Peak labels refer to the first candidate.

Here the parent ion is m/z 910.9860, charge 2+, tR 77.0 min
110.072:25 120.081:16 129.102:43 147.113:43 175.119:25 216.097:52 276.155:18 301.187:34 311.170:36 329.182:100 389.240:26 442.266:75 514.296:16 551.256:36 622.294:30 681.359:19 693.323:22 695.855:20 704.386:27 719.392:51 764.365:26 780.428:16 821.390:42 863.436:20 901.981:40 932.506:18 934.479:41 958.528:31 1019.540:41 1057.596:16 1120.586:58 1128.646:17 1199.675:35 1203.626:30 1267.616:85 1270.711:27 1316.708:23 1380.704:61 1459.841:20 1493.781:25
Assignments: 129.102 -> y1-H2O, 147.113 -> y1, 934.479 -> b11, 901.981 -> precursor-H2O^2, 551.256 -> b6, 1199.675 -> y15, 958.528 -> y12, 622.294 -> b7, 704.386 -> y17^2, 1270.711 -> y16, 764.365 -> b9, 110.072 -> H immonium, 693.323 -> b8, 695.855 -> b17^2, 863.436 -> b10, 1128.646 -> y14, 1057.596 -> y13
Top hit: EAAAAHAAAVAATAAAAAAAAK
Estimated probability: 0.90
Not ruled out: none in contention
Mods: none
Elemental formula: C77H129N25O26
Calculated monoisotopic mass: 1819.9541 Da
Mass error: +1.9 ppm
Intensity explained: 36%

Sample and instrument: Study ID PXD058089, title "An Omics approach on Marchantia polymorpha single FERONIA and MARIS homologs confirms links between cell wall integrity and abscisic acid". The sample material stems from Marchantia polymorpha. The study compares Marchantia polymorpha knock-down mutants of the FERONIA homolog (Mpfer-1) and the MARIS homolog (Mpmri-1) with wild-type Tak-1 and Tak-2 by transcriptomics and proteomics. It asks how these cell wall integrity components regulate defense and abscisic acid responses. The peptides result from digestion with trypsin. Spectra were recorded on Q Exactive Plus using HCD fragmentation.